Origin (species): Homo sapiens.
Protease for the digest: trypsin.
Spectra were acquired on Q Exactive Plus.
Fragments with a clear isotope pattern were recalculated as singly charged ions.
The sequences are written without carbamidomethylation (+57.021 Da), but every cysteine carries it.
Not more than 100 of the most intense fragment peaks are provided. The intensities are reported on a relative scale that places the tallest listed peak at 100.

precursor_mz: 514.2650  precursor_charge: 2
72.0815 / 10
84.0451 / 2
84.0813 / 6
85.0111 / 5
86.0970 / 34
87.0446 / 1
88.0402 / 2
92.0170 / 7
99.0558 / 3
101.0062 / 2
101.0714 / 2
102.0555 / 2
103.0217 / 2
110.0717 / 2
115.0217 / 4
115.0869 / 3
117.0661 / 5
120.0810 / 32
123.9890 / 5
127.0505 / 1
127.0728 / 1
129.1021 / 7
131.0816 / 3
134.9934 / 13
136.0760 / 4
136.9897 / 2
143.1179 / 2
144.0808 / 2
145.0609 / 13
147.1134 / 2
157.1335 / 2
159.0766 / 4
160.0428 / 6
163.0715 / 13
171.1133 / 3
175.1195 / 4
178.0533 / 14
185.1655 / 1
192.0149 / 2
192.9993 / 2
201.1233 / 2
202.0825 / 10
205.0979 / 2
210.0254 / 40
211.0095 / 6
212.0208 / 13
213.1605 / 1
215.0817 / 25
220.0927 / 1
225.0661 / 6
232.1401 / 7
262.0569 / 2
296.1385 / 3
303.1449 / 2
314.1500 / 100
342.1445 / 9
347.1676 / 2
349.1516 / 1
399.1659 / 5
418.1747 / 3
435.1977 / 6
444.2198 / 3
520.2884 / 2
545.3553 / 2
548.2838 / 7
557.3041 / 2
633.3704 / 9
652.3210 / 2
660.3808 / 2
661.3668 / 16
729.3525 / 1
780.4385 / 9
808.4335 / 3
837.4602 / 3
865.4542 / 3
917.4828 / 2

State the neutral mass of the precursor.
It comes to 1026.515 Da, via (m/z − 1.00728) × 2.

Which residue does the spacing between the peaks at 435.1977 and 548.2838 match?
The distance between the peaks is 113.0861, which fits the residue mass of leucine or isoleucine (L/I), 113.0841.

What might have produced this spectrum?
YRDLLFGSG
Probability correct: 98%

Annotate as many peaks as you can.
imm(L/I) at 86.0970, imm(F) at 120.0810, b5 at 661.3668, y2 at 163.0715, y2-H2O at 145.0609, y3-H2O at 202.0825, a5 at 633.3704, a6 at 780.4385, b4 at 548.2838, b3 at 435.1977, imm(Y) at 136.0760, b3-NH3 at 418.1747, b7 at 865.4542, b6 at 808.4335, a7 at 837.4602, b2-NH3 at 303.1449, a4 at 520.2884, imm(D) at 88.0402, y3 at 220.0927, y4-H2O at 349.1516

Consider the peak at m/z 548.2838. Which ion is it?
At m/z 548.2838: b4, corresponding to the first 4 residues (YRDL), charge 1+.